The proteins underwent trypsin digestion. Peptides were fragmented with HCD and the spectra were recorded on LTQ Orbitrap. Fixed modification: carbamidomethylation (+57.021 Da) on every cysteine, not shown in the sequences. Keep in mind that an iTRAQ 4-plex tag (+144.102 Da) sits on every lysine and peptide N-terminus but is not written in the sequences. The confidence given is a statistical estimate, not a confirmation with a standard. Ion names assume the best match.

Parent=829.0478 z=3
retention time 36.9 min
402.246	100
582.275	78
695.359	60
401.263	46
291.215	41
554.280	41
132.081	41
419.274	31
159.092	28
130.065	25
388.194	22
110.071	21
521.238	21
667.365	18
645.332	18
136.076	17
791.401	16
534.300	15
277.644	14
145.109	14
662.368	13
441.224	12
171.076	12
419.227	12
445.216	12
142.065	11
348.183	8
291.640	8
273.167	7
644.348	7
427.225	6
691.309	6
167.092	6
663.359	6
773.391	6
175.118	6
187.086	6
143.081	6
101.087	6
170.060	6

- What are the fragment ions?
  y2-NH3 = 402.25, b4 = 582.28, b5 = 695.36, y2-H2O = 401.26, y1 = 291.22, a4 = 554.28, y2 = 419.27, W immonium = 159.09, b2 = 388.19, H immonium = 110.07, b7++ = 521.24, a5 = 667.37, y4-NH3 = 645.33, Y immonium = 136.08, y5 = 791.40, y3 = 534.30, whole tag = 145.11, b6++ = 441.22, b3 = 445.22, b5++ = 348.18, b4++ = 291.64, b1 = 273.17, y4-H2O = 644.35, y5-H2O = 773.39

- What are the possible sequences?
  {"QDGHLWCSTTSNYEQDQK": "99%"}

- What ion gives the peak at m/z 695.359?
  The m/z 695.359 peak is b5, meaning the first 5 residues (QDGHL), charge 1+.

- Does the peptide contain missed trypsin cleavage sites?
  No.

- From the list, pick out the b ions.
  b1, b2, b3, b4, b5, b6 and b7.

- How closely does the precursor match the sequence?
  The error is -0.1 ppm relative to the theoretical m/z of 829.0479.